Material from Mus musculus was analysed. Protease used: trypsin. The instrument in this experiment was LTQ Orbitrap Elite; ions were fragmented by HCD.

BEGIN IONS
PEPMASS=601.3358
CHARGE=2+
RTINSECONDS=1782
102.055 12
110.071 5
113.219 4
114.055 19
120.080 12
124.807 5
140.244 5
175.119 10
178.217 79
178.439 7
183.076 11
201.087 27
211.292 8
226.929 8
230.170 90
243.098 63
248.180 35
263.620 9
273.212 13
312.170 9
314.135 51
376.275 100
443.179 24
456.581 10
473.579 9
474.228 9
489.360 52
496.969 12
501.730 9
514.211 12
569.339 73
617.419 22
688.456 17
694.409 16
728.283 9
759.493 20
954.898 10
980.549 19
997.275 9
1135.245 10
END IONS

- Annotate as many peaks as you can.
  y1	376.28
y2	489.36
y3	617.42
y4	688.46
y5	759.49
b1	114.06
b2	243.10
b3	314.14
b4	443.18
b5	514.21
int(EA-H2O)	183.08
int(EA)	201.09
imm. E	102.06
tag ion	230.17

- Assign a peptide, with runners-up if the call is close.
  {"(ac)-AEAEAAQLK(tmt)": 0.99}